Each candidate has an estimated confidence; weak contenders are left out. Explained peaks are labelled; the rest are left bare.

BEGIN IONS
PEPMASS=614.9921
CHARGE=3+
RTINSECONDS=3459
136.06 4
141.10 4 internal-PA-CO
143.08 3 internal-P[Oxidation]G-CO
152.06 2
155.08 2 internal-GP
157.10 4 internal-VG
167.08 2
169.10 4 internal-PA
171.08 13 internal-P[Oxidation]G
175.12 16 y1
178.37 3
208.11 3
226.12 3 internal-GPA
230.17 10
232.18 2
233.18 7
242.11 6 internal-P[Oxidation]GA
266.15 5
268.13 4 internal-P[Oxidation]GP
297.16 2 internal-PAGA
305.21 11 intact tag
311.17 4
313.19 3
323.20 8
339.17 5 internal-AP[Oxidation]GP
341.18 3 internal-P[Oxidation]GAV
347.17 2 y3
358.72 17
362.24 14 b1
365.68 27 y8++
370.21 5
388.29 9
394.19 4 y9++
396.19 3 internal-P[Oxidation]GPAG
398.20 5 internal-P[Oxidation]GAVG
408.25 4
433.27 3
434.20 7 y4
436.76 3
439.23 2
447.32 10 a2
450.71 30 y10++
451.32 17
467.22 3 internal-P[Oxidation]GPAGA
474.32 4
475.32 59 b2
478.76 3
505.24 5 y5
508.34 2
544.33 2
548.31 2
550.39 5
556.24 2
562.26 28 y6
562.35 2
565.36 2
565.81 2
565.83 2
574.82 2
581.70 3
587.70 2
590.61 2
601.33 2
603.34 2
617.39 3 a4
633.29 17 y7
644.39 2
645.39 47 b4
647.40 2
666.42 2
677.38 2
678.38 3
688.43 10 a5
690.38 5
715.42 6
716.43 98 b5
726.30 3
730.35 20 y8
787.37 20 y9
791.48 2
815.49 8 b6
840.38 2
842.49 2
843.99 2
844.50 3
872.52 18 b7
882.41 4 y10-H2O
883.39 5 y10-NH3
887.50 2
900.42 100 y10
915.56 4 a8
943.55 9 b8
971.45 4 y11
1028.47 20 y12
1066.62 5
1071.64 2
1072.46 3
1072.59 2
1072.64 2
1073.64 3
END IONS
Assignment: [TMTpro]-GIP[Oxidation]GAVGAP[Oxidation]GPAGASGDR (leaning, 75%)

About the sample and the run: Species: Mus musculus. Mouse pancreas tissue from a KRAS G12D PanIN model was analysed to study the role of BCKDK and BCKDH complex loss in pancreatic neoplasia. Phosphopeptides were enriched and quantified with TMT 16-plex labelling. Protein cleavage by trypsin. Precursors were fragmented using HCD; instrument: Orbitrap Fusion Lumos.